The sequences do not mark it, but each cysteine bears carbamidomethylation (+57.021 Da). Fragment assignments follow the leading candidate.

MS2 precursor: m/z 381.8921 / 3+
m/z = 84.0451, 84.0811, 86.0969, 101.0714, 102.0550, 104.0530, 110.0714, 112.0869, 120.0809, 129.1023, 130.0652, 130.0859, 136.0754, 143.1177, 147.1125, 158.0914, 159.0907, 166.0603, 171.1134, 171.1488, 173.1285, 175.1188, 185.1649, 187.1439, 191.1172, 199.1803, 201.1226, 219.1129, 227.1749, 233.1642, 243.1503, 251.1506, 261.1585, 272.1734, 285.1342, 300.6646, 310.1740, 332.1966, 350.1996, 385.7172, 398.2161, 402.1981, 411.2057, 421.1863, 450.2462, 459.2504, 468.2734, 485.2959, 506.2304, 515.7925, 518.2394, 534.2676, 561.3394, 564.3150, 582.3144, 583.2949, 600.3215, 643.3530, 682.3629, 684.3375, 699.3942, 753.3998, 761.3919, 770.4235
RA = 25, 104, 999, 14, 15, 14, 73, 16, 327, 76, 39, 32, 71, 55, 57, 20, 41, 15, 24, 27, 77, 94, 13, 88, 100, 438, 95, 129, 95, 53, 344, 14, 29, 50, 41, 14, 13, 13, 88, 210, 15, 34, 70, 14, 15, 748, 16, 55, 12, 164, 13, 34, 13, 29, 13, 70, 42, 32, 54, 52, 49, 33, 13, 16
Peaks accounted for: 175.1188 y1, 272.1734 y2, 485.2959 y4, 243.1503 y4 2+, 600.3215 y5, 300.6646 y5 2+, 699.3942 y6, 350.1996 y6 2+, 770.4235 y7, 385.7172 y7 2+, 459.2504 y8 2+, 515.7925 y9 2+, 227.1749 b2, 158.0914 y1-NH3, 468.2734 y4-NH3, 582.3144 y5-H2O, 583.2949 y5-NH3, 682.3629 y6-NH3, 753.3998 y7-NH3, 450.2462 y8-H2O 2+, 199.1803 a2, 143.1177 int. AV-CO, 171.1134 int. AV, 191.1172 int. FA-CO, 219.1129 int. FA, 233.1642 int. LF-CO, 261.1585 int. LF, 332.1966 int. LFA, 86.0969 imm L/I, 112.0869 imm R-NH3, 120.0809 imm F
Best match: LLFAVDGRPR
Confidence: almost certain
Other possibilities: none in contention
Formula: C52H86N16O13
Error: -1.4 ppm
Intensity explained: 77%
Cleavages seen: 8 of 9
Order taken from the database: G7-R8

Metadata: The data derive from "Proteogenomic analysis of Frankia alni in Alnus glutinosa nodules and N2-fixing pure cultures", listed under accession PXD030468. The peptides result from digestion with trypsin. The peptides were measured on Q Exactive HF.